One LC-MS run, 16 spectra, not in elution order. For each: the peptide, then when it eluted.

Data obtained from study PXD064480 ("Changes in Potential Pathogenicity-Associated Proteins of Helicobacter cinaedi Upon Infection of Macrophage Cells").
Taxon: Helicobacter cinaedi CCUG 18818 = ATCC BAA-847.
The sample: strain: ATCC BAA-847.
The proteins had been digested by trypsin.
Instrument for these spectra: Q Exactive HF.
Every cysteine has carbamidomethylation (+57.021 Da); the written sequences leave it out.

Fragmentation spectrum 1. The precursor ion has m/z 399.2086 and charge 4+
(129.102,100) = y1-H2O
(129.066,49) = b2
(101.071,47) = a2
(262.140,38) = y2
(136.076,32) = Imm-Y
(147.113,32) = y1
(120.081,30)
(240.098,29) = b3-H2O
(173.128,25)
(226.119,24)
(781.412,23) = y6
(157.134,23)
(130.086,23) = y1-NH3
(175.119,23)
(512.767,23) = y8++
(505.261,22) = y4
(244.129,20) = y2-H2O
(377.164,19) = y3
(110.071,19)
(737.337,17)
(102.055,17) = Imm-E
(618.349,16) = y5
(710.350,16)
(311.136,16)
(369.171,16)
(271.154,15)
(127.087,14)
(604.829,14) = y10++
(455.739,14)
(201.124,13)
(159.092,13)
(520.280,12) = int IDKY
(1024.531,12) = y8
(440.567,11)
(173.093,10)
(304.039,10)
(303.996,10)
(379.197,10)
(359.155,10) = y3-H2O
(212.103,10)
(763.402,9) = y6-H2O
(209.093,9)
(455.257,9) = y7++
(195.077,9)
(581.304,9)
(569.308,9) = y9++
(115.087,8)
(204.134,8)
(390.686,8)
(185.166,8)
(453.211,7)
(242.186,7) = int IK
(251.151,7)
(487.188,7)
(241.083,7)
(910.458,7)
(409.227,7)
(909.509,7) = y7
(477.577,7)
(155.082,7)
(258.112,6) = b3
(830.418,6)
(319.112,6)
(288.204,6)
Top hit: GAEQAIDKYIKDDK (confident, 99%)
Elution time: 58.7 minutes

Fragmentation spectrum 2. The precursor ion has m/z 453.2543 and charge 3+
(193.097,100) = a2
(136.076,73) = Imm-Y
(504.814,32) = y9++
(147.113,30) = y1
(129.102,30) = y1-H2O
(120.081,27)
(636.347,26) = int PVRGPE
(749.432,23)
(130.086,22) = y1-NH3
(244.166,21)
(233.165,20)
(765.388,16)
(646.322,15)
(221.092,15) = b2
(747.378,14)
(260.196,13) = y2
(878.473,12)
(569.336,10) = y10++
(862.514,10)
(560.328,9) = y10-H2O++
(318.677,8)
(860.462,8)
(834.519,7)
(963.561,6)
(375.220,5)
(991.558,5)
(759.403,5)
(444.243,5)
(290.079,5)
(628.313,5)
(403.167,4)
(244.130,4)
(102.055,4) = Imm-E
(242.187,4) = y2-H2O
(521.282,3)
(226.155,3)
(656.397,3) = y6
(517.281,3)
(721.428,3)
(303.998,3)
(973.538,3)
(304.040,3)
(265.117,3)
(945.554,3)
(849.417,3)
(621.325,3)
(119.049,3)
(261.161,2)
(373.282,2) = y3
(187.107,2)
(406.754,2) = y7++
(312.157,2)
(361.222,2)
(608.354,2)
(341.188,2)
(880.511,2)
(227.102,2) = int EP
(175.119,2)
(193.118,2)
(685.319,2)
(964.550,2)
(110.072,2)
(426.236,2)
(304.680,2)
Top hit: GYEPVRGPEILK (confident, 99%)
Elution time: 61.8 minutes

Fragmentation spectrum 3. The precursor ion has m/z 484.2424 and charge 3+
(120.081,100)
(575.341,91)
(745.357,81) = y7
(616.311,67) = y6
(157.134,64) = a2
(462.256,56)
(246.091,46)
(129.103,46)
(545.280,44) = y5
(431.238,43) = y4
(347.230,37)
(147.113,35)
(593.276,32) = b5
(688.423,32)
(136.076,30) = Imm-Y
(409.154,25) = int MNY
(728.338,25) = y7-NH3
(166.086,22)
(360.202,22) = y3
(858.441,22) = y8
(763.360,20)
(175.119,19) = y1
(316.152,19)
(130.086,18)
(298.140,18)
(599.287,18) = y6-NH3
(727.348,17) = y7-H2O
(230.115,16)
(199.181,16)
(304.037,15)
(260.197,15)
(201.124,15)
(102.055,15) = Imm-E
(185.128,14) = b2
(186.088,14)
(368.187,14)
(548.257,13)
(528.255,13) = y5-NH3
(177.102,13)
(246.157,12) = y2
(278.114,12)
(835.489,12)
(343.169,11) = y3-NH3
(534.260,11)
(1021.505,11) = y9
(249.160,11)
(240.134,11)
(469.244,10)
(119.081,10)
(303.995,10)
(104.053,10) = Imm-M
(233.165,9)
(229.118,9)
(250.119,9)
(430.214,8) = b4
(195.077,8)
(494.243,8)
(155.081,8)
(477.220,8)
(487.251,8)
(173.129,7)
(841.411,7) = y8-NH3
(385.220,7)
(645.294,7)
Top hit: AIMNYIEANANAR (confident, 99%)
Probably co-isolated: TQKEEFLLDSLK, charge 3, m/z 484.26; its peaks: y1 = 147.113, b2 = 230.115, y2 = 260.197, y3 = 347.230, y4 = 462.256, b4 = 487.251, y5 = 575.341, y6 = 688.423, b6 = 763.360, y7 = 835.489
Elution time: 80.9 minutes

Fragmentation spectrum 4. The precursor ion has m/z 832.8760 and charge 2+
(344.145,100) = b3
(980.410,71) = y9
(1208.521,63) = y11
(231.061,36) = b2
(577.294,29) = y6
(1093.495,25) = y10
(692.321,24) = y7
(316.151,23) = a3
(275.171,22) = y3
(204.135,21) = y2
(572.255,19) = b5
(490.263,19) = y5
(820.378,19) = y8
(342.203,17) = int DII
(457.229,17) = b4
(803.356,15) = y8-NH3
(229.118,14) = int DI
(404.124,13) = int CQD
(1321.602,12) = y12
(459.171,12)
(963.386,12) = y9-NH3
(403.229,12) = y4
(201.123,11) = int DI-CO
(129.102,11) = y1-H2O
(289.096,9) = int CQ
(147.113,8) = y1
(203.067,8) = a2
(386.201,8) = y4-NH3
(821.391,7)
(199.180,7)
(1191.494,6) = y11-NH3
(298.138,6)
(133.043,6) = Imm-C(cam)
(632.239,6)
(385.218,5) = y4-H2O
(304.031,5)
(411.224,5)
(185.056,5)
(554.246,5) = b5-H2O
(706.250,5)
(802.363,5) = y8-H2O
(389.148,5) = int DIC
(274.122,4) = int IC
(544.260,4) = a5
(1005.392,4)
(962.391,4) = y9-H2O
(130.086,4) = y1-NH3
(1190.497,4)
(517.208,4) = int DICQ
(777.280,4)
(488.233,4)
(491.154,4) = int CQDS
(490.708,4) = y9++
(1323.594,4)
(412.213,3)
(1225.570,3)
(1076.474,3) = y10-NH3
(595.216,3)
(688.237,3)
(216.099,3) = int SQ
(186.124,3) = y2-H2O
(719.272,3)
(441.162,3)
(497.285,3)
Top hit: DDIIDICQDSSQAGK (confident, 99%)
Elution time: 78.0 minutes

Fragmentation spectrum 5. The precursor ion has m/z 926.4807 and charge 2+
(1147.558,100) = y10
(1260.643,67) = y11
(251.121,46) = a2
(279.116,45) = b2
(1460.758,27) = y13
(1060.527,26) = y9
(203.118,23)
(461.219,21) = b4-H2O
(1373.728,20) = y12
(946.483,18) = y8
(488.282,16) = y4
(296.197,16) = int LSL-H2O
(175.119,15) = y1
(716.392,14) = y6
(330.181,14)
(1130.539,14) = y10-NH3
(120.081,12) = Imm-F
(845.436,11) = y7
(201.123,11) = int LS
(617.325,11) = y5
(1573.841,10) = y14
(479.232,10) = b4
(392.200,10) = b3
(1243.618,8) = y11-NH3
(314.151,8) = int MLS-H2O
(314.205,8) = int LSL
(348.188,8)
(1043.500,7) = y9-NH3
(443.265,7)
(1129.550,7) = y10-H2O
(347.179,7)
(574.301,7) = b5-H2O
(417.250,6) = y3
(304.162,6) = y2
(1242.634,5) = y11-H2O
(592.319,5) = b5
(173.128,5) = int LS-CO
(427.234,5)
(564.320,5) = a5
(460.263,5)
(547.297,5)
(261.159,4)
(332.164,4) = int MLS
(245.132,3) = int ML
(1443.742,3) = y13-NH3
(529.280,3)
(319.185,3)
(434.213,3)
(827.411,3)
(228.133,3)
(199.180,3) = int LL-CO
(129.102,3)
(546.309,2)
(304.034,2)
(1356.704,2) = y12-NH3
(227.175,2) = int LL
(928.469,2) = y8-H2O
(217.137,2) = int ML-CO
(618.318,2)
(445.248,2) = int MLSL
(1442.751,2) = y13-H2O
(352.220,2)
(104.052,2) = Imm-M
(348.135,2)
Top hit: FMLSLLSNTEVEALER (confident, 99%)
Elution time: 119.6 minutes

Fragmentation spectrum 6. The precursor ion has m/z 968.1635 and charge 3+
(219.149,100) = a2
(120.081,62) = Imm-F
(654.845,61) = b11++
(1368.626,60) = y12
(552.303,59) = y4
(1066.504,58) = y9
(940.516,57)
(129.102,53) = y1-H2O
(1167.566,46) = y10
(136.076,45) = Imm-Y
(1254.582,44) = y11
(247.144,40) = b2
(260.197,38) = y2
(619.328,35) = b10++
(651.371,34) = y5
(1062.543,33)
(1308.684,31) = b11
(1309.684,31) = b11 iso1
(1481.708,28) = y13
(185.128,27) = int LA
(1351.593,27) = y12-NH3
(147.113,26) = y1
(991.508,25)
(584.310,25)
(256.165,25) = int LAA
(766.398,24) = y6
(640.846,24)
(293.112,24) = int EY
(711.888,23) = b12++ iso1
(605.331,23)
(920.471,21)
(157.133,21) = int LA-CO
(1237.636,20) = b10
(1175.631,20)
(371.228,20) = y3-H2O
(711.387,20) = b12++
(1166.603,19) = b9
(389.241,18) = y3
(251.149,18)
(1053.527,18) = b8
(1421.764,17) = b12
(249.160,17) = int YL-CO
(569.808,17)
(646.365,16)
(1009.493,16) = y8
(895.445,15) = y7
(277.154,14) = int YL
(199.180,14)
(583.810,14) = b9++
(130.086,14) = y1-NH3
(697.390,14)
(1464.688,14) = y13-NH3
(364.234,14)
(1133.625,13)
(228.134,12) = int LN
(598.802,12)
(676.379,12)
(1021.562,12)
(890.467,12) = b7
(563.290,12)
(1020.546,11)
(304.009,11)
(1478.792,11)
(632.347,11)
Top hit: FVKKEEEYLAALLNSTGNEDVYELK (confident, 99%)
Elution time: 113.7 minutes

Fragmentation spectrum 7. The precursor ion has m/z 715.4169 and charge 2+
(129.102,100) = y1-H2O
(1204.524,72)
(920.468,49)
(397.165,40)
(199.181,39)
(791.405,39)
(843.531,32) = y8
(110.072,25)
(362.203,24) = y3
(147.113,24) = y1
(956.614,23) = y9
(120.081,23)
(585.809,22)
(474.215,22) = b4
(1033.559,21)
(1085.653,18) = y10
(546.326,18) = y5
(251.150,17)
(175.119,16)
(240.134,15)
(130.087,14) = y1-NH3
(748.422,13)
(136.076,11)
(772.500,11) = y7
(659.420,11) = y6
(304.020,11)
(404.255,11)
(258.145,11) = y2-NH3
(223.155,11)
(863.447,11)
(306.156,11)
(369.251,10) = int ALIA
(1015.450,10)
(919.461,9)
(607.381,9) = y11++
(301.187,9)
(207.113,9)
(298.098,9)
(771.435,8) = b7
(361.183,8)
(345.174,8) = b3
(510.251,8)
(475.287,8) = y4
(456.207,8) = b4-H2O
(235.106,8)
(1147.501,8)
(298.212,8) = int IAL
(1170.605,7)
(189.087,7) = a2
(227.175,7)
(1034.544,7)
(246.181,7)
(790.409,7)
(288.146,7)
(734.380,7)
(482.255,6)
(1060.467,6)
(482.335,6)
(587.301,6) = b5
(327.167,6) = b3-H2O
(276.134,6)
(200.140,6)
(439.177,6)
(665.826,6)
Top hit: SEKEIALIAISQK (confident, 99%)
Elution time: 73.0 minutes

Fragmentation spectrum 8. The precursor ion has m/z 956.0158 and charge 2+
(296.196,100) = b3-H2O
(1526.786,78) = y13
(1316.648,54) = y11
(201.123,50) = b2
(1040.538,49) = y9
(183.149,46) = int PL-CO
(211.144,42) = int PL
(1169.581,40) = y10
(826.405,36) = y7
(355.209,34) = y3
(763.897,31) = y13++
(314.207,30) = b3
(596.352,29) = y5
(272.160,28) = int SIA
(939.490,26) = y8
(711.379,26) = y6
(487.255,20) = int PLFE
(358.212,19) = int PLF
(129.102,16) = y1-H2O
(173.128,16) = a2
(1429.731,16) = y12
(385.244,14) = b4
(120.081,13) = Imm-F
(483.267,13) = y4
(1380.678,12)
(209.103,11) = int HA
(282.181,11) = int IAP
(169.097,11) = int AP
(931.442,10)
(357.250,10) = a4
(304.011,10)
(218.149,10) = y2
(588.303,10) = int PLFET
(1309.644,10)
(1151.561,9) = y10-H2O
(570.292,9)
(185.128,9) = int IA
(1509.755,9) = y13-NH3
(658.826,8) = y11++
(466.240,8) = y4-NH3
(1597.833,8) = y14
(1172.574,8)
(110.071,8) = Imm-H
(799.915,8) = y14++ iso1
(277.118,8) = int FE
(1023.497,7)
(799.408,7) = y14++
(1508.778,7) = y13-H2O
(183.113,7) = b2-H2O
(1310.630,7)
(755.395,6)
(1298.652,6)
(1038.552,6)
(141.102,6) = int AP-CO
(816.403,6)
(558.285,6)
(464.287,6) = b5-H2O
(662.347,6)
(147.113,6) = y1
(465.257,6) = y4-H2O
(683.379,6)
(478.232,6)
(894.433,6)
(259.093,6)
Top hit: ISIAPLFETIDDLQHAK (confident, 99%)
Elution time: 118.7 minutes

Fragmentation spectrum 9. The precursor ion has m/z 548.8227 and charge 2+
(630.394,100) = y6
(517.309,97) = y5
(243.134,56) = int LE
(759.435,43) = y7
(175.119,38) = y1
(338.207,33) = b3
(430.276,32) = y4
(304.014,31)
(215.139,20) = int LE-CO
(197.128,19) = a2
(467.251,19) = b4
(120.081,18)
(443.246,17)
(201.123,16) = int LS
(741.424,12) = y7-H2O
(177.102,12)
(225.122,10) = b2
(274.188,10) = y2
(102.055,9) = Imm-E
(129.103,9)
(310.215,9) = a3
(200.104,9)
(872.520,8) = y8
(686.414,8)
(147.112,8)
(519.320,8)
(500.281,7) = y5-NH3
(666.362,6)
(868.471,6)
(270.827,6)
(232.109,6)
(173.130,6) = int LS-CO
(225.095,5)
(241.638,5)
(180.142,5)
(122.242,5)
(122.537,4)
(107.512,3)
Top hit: (-17.03)-QILELSGVVR (confident, 99%)
Elution time: 118.9 minutes

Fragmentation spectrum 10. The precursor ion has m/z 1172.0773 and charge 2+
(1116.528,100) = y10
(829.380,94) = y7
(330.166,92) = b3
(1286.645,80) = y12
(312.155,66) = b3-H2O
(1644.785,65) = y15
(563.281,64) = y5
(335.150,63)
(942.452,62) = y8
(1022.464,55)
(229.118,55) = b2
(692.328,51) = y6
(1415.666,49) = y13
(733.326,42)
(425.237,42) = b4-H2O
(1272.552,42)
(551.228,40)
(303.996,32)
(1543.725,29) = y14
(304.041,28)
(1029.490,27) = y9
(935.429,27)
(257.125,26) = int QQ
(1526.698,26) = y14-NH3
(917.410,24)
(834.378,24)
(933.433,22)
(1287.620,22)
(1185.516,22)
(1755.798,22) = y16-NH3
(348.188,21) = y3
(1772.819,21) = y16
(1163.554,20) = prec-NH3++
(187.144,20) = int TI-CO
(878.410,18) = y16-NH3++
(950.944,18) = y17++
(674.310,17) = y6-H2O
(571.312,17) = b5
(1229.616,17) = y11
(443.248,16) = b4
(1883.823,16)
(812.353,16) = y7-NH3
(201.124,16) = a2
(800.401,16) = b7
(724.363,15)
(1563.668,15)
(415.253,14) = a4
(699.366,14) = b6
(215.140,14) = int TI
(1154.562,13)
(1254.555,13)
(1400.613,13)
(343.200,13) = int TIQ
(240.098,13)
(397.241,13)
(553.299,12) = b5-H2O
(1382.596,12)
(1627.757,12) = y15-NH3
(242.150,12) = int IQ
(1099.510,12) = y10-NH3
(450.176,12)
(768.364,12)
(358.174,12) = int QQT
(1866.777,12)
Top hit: VETIQQTQEGISSLHESQNSK (confident, 99%)
Elution time: 59.1 minutes

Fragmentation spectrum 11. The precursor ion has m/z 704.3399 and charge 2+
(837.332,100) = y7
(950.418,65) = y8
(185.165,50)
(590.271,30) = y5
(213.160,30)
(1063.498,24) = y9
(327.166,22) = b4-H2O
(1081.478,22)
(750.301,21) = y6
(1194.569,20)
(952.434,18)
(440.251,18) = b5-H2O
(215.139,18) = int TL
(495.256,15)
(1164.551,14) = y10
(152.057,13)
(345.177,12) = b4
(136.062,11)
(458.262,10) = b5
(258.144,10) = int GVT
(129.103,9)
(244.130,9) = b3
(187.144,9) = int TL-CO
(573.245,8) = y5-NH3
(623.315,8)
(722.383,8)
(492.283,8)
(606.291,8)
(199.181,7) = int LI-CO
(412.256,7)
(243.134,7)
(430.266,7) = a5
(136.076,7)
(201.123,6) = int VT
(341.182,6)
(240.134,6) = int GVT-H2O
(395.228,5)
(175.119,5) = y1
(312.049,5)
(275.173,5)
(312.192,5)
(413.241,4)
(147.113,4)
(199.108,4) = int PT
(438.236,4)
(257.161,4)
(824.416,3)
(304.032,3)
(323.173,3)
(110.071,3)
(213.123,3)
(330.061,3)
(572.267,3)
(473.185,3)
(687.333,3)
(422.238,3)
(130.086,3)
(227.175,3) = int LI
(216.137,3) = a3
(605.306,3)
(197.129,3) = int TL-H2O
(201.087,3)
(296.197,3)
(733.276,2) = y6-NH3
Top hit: SGVTLISCPTCGR (confident, 99%)
Probably co-isolated: VIIEDDVQGYQK, charge 2, m/z 703.86; its peaks: y1 = 147.113, b2 = 213.160, y2 = 275.173, y3 = 438.236, y4 = 495.256, y5 = 623.315, y6 = 722.383, y8 = 952.434, y9 = 1081.478, y10 = 1194.569
Elution time: 65.7 minutes

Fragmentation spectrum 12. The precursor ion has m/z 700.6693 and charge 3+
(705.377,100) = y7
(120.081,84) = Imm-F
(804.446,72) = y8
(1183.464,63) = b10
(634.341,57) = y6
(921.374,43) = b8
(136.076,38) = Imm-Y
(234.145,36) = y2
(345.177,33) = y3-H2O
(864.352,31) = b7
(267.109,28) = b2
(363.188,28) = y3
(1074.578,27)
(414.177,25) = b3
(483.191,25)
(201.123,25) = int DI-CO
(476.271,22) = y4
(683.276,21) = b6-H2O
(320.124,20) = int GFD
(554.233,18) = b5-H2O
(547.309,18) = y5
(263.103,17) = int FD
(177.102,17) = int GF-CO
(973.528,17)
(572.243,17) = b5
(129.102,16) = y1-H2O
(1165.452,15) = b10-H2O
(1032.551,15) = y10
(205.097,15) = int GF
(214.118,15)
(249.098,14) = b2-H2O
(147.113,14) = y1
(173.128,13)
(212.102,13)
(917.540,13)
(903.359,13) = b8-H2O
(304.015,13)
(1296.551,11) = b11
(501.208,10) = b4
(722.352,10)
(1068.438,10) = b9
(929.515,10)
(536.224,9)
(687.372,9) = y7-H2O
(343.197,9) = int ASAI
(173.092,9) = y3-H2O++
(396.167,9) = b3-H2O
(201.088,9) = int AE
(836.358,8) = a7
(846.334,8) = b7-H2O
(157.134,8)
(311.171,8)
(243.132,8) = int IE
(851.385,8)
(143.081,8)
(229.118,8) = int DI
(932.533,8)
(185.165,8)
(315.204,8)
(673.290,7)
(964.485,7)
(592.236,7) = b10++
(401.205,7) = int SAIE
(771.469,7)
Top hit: EHFSAEYGFDIVASAIESK (confident, 99%)
Elution time: 116.2 minutes

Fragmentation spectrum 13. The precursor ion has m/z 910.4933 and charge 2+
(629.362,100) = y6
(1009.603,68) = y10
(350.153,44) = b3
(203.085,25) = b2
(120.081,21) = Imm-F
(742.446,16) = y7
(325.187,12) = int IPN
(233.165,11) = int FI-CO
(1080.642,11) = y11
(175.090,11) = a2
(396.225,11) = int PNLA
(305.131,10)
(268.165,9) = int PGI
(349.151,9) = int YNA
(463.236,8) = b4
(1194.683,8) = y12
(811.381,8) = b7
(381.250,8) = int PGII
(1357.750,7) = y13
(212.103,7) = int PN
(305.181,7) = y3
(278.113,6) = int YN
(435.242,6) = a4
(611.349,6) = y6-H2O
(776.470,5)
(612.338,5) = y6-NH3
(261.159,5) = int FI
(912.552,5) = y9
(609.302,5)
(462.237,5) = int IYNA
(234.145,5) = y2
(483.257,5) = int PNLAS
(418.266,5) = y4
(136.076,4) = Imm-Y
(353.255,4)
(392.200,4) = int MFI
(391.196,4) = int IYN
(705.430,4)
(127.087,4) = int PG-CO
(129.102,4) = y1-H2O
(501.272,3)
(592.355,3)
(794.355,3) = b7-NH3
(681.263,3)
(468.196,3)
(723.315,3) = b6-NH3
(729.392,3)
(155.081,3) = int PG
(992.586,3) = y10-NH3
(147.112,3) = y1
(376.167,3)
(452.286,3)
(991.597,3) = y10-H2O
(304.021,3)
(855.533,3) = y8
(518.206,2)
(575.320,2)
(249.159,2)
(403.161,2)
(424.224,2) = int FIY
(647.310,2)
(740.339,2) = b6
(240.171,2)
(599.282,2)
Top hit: AMFIYNAPGIIPNLASK (confident, 99%)
Elution time: 117.1 minutes

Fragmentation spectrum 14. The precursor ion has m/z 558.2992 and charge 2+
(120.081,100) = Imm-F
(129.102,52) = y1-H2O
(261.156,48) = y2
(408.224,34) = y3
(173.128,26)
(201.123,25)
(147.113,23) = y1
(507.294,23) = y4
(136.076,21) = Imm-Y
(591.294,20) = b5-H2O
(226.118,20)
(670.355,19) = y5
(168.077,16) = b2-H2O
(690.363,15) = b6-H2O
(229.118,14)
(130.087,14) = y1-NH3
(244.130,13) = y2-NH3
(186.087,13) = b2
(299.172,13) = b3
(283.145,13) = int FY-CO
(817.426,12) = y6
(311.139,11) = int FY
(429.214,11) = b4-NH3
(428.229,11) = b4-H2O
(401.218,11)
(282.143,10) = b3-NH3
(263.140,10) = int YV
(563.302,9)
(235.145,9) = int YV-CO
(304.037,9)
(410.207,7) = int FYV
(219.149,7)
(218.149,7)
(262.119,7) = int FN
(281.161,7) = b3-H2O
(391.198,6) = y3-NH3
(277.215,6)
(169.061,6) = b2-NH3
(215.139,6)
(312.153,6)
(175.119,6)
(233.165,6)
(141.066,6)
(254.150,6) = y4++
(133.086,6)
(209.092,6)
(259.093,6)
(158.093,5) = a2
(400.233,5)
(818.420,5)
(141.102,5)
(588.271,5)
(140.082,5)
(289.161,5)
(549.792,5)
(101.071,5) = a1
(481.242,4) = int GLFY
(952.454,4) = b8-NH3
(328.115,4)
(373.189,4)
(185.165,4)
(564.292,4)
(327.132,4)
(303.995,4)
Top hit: QGLFYVFNK (confident, 99%)
Elution time: 101.1 minutes

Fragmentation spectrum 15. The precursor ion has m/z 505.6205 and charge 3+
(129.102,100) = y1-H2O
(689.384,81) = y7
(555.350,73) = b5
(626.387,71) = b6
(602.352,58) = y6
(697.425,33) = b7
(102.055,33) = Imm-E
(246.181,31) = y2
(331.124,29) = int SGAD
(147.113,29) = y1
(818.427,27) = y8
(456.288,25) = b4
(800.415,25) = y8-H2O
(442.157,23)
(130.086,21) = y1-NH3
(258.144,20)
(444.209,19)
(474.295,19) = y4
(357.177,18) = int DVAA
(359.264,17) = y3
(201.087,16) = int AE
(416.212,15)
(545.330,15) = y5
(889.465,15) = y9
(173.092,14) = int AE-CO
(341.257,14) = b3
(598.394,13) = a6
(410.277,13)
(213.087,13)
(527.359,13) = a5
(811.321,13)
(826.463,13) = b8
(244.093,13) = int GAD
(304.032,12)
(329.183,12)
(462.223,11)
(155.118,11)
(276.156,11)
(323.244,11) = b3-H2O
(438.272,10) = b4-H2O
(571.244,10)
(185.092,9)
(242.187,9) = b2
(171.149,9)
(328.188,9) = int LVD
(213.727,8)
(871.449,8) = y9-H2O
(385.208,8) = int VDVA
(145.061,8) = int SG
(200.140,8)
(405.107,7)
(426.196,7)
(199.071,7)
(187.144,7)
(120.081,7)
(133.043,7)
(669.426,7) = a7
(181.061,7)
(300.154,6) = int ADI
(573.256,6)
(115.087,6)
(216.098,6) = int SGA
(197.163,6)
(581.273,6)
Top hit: KLVDVAAESGADIVK (confident, 99%)
Elution time: 70.5 minutes

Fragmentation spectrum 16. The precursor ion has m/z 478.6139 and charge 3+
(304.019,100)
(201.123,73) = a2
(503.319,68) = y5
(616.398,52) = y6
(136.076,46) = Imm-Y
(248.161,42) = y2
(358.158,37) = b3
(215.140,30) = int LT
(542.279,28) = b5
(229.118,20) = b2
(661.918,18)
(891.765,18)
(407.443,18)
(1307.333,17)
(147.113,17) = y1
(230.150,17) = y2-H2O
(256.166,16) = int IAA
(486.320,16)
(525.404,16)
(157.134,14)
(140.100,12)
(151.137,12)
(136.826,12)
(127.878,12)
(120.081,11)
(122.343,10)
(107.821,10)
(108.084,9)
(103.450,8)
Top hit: DLEIAYLIAALTK (confident, 99%)
Elution time: 128.4 minutes